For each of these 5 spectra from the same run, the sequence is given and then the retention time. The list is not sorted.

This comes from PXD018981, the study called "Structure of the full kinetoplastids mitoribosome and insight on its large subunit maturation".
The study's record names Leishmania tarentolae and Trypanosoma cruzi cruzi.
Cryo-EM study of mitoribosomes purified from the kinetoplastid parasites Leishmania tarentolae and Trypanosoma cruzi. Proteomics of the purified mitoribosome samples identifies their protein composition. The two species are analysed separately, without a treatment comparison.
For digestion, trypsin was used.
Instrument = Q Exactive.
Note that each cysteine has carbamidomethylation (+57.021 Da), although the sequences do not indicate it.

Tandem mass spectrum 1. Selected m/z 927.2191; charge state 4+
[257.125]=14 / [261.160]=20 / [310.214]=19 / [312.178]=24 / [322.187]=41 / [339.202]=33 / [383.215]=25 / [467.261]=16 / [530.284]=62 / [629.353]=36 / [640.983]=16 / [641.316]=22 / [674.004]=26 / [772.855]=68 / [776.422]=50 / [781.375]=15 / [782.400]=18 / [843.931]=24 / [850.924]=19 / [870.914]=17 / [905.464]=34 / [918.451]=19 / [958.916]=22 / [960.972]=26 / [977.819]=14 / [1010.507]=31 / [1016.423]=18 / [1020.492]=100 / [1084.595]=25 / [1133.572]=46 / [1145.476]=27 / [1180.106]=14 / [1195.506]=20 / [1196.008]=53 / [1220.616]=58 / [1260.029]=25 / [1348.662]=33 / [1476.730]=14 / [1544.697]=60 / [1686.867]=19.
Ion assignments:
| m/z | ion |
|---|---|
| 1020.492 | y8 |
| 530.284 | y4 |
| 1220.616 | y10 |
| 776.422 | y6 |
| 1133.572 | y9 |
| 322.187 | b3 |
| 629.353 | y5 |
| 905.464 | y7 |
| 1348.662 | y11 |
| 339.202 | PIQ internal |
| 1010.507 | b18++ |
| 674.004 | b18+++ |
| 960.972 | b17++ |
| 383.215 | y3 |
| 312.178 | y2 |
| 843.931 | y14++ |
| 641.316 | b17+++ isotope |
| 850.924 | b15++ |
| 1686.867 | y14 |
| 310.214 | VPI internal |
| 782.400 | b14++ |
| 467.261 | PIQQ internal |
| 640.983 | b17+++ |
| 257.125 | QQ internal |
| 1476.730 | y12 |
Leading candidate: IAHGQQDLTERNTVHYGVPIQQSIDEFVFAHR (prob. 0.99)
tR = 130.1 min

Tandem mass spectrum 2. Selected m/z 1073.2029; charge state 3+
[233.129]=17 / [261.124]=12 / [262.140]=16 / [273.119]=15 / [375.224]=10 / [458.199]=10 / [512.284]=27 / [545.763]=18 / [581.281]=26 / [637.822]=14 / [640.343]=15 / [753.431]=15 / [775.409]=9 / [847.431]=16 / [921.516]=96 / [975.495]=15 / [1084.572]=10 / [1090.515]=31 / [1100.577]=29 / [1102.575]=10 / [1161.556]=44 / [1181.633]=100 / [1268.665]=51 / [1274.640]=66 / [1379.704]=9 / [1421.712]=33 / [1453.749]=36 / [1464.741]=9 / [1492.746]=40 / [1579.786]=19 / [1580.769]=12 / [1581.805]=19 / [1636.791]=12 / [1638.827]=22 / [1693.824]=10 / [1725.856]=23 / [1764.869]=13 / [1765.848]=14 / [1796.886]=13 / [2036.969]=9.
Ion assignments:
| m/z | ion |
|---|---|
| 1181.633 | y10 |
| 921.516 | y8 |
| 1274.640 | b11 |
| 1268.665 | y11 |
| 1161.556 | b10 |
| 1492.746 | b13 |
| 1453.749 | y13 |
| 1421.712 | b12 |
| 1090.515 | b9 |
| 512.284 | y4 |
| 581.281 | b10++ |
| 1725.856 | y17 |
| 1638.827 | y16 |
| 1579.786 | b14 |
| 1581.805 | y15 |
| 545.763 | b9++ |
| 233.129 | PY-CO internal |
| 847.431 | b7 |
| 262.140 | y2 |
| 273.119 | GQS internal |
| 975.495 | b8 |
| 640.343 | y5 |
| 753.431 | y6 |
| 637.822 | b11++ |
| 1796.886 | y18 |
| 1764.869 | b17 |
| 1636.791 | b15 |
| 261.124 | PY internal |
| 375.224 | y3 |
| 1693.824 | b16 |
| 1084.572 | y9 |
| 2036.969 | b20 |
| 1379.704 | y12-NH3 |
| 1464.741 | a13 |
Leading candidate: VFDRESIQDALFASGGAGQSPYPALQHIDK (prob. 0.99)
tR = 131.1 min

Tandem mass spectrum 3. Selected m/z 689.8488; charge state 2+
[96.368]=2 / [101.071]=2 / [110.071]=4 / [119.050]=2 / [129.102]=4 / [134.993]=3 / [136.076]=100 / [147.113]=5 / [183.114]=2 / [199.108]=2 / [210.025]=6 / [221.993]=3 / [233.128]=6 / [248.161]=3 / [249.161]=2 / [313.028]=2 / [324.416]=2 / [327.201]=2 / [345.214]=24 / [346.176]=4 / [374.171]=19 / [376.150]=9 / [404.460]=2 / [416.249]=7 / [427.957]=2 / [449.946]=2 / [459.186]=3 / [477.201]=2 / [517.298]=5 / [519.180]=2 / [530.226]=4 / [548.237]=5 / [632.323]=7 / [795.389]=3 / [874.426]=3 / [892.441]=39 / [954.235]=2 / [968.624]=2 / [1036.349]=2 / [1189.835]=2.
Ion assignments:
| m/z | ion |
|---|---|
| 136.076 | imm(Y) |
| 892.441 | y8 |
| 345.214 | y3 |
| 374.171 | b3 |
| 376.150 | PYD internal |
| 632.323 | y6 |
| 416.249 | y4 |
| 147.113 | y1 |
| 548.237 | PYDTA internal |
| 517.298 | y5 |
| 346.176 | a3 |
| 129.102 | y1-H2O |
| 795.389 | y7 |
| 248.161 | y2 |
| 874.426 | y8-H2O |
| 477.201 | PYDT internal |
| 199.108 | PT internal |
| 183.114 | a2 |
| 101.071 | imm(Q) |
| 327.201 | y3-H2O |
Leading candidate: (-17.03)-QVYLPYDTAPTK (prob. 0.99)
tR = 120.5 min

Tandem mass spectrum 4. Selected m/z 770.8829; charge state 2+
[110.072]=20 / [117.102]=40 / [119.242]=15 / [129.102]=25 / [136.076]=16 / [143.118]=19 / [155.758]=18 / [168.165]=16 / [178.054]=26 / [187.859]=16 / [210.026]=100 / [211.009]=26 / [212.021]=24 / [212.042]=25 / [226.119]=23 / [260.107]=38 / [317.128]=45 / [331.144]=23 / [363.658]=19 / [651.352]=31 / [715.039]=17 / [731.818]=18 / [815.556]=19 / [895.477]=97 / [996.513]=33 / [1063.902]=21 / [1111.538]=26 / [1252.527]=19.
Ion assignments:
| m/z | ion |
|---|---|
| 895.477 | y7 |
| 317.128 | b3 |
| 260.107 | b2 |
| 996.513 | y8 |
| 651.352 | y5 |
| 1111.538 | y9 |
| 331.144 | CGL internal |
| 110.072 | imm(H) |
Leading candidate: VCGLDTPFPLHER (prob. 0.99)
tR = 97.2 min

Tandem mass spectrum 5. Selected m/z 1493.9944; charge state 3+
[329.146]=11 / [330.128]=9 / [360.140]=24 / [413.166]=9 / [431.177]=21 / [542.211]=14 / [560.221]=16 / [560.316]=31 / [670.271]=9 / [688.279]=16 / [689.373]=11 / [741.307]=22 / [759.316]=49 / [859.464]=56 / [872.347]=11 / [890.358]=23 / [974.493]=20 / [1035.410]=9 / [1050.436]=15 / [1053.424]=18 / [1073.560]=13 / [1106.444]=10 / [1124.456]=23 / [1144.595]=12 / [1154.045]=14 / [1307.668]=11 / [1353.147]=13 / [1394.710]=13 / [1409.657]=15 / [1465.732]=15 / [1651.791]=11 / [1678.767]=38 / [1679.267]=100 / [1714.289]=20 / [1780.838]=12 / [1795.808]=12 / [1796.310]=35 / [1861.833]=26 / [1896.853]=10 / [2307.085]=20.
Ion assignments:
| m/z | ion |
|---|---|
| 1679.267 | y29++ isotope |
| 859.464 | y8 |
| 759.316 | b7 |
| 1678.767 | y29++ |
| 1796.310 | y31++ isotope |
| 560.316 | y5 |
| 360.140 | b3 |
| 890.358 | b8 |
| 1124.456 | b10 |
| 741.307 | b7-H2O |
| 431.177 | b4 |
| 974.493 | y9 |
| 2307.085 | y21 |
| 1714.289 | y30++ |
| 1053.424 | b9 |
| 688.279 | b6 |
| 560.221 | b5 |
| 1409.657 | y25++ |
| 1465.732 | y14 |
| 542.211 | b5-H2O |
| 1154.045 | y21++ |
| 1073.560 | y10 |
| 1144.595 | y11 |
| 1795.808 | y31++ |
| 1780.838 | y17 |
| 329.146 | AEQ internal |
| 872.347 | b8-H2O |
| 1307.668 | y12 |
| 1651.791 | y16 |
| 1896.853 | y33++ |
| 1106.444 | b10-H2O |
| 670.271 | b6-H2O |
| 1035.410 | b9-H2O |
| 330.128 | EEA internal |
| 413.166 | b4-H2O |
Leading candidate: TEEAEQAMYAPYYDNPYHPWKDEGEASYAVDAVEGTVQR (prob. 0.99)
tR = 132.0 min